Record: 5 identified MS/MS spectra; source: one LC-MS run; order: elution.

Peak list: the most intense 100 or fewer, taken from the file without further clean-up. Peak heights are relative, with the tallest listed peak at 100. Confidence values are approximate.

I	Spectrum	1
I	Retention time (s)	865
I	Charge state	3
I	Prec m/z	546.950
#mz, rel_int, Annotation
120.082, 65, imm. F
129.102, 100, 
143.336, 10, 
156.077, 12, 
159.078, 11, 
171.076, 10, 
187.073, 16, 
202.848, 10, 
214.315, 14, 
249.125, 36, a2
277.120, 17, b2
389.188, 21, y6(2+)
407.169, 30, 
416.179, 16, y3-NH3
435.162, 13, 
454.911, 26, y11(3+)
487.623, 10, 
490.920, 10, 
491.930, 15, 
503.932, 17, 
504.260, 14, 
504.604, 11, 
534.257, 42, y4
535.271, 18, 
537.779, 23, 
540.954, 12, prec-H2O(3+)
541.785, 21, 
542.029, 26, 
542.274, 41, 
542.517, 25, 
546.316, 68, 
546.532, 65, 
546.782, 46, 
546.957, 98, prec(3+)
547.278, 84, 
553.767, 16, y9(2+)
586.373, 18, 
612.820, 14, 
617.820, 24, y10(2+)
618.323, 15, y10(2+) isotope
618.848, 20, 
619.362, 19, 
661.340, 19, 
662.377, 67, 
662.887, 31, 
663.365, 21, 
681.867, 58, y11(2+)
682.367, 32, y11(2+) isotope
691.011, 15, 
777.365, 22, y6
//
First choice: FEKKSLEDKTERE (fairly high)
Calculated mass: 1637.8261 Da
Explained intensity: 35%
From protein: Prothrombin (F2, P00734)

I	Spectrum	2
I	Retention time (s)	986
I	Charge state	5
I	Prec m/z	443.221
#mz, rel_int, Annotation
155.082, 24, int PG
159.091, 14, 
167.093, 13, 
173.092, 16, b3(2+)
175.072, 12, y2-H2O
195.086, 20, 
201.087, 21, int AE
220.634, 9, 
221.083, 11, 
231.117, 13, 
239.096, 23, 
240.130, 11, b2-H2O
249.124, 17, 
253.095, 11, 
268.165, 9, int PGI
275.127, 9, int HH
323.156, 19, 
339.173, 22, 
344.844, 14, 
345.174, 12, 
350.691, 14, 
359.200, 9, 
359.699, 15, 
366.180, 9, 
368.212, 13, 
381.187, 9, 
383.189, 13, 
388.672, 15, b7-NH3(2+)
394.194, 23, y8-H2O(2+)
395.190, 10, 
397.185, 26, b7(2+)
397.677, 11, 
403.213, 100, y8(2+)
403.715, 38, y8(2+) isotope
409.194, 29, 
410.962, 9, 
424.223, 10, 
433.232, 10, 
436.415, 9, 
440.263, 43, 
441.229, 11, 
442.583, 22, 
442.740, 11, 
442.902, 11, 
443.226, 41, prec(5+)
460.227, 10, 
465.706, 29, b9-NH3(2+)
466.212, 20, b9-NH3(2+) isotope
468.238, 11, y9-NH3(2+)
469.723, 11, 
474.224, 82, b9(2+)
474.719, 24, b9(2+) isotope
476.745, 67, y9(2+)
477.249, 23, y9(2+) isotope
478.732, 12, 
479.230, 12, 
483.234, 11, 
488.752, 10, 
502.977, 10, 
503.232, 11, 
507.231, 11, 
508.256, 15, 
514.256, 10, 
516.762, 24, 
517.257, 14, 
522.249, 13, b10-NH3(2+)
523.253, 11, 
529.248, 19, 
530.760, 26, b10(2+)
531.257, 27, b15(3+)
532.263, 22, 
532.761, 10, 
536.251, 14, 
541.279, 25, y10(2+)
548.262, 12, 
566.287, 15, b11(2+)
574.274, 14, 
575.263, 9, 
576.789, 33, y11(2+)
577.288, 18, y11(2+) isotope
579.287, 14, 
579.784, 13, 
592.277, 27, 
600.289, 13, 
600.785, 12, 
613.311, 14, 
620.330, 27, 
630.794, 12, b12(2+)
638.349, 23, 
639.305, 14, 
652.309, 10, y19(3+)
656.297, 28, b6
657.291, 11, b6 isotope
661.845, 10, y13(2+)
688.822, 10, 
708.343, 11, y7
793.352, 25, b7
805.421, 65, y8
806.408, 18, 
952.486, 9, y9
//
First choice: KESSSHHPGIAEFPSRGKSSS (high)
Calculated mass: 2211.0669 Da
Explained intensity: 51%
From protein: Fibrinogen alpha chain (FGA, P02671)

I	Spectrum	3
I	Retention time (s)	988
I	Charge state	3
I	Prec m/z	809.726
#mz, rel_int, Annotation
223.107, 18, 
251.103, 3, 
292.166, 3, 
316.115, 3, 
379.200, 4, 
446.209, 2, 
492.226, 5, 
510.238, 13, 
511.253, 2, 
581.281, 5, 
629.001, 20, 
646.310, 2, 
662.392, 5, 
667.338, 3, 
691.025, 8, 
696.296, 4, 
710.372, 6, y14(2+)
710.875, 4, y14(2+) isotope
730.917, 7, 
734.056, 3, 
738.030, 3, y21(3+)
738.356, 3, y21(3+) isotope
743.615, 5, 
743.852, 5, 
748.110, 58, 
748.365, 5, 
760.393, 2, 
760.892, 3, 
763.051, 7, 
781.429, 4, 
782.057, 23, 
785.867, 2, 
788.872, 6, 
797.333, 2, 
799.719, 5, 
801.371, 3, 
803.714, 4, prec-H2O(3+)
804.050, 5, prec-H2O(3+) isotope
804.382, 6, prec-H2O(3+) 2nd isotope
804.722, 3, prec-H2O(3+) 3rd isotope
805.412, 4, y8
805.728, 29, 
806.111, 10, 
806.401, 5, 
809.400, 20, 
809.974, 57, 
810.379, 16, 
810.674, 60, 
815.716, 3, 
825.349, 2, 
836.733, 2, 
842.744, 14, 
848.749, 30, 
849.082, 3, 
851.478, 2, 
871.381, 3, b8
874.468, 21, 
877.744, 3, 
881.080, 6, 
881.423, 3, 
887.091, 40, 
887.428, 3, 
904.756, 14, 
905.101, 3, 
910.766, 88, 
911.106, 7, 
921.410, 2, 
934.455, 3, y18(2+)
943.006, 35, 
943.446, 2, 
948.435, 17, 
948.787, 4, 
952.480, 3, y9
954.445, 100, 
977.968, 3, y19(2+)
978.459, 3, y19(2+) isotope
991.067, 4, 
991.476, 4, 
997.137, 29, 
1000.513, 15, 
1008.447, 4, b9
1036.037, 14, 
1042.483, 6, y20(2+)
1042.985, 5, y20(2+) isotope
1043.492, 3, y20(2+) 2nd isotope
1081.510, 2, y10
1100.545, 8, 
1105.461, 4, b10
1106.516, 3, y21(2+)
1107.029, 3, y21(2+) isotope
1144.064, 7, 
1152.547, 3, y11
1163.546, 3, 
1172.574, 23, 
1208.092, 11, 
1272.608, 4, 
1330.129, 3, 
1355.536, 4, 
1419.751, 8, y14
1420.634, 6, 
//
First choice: NTKESSSHHPGIAEFPSRGKSSS (fairly high)
Calculated mass: 2426.1575 Da
Explained intensity: 9%
From protein: Fibrinogen alpha chain (FGA, P02671)

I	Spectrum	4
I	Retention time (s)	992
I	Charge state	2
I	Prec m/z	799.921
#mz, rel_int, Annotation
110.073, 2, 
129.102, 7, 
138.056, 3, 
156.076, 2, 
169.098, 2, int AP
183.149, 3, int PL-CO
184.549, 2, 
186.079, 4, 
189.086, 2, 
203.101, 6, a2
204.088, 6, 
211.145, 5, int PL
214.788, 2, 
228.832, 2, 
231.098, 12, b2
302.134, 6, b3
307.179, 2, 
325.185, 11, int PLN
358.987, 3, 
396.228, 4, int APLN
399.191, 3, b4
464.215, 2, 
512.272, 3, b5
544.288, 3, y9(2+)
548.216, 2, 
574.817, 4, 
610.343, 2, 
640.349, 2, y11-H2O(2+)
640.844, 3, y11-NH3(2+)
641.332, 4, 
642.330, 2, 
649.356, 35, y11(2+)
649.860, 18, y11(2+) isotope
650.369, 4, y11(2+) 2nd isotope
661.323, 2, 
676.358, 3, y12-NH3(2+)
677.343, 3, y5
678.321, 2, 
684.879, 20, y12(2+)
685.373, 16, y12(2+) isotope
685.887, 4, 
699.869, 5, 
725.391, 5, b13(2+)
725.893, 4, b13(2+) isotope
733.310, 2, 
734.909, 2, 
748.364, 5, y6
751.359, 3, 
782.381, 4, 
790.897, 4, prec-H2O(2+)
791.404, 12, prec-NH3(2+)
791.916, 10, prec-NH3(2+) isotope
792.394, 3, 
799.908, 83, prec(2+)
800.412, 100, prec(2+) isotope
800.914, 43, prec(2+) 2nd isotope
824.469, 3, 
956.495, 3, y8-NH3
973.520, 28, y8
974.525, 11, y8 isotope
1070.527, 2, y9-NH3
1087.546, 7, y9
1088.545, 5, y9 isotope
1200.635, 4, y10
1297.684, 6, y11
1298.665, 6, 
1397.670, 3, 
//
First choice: TEAPLNPKANREKM (high)
Calculated mass: 1597.8246 Da
Explained intensity: 84%

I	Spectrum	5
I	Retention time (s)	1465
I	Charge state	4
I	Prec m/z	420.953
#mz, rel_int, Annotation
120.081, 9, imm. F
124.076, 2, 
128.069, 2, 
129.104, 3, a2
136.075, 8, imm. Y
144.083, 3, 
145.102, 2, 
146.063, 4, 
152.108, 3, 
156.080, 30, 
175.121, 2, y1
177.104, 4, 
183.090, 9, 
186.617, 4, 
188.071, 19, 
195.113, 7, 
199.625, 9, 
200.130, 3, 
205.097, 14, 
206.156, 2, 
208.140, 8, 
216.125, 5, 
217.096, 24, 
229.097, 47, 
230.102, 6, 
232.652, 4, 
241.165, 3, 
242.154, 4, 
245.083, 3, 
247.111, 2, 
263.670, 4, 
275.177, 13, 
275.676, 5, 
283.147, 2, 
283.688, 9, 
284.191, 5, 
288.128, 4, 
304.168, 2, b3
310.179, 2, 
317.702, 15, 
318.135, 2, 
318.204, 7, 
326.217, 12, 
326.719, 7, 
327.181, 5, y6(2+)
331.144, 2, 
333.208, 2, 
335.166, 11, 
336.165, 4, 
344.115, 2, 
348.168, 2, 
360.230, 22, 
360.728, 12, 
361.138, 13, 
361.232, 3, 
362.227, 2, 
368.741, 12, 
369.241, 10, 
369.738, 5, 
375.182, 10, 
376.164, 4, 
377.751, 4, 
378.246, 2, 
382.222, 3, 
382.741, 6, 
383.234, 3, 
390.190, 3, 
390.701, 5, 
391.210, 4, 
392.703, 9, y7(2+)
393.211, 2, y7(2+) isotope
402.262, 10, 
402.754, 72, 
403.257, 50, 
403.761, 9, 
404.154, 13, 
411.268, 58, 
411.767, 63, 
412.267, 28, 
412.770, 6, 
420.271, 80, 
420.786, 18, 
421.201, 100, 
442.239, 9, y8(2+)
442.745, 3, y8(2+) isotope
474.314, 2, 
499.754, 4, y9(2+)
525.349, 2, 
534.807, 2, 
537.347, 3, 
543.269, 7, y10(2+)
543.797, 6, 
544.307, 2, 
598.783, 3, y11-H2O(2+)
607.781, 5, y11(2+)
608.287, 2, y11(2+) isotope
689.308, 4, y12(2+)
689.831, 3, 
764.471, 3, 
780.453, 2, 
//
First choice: VGFYESDVMGRGHAR (fairly high)
Calculated mass: 1679.7838 Da
Explained intensity: 7%
From protein: Alpha-2-macroglobulin (A2M, P01023)

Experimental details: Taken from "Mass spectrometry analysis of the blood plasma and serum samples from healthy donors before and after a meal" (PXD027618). Sample from Homo sapiens. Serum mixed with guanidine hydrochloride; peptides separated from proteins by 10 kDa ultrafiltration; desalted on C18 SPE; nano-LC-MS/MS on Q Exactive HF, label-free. The sample: material: blood serum; clinical group: healthy; extract: endogenous peptides (below 10 kDa ultrafiltrate, C18 desalted). Enzyme field: none; sample not digested. Which instrument? Q Exactive HF.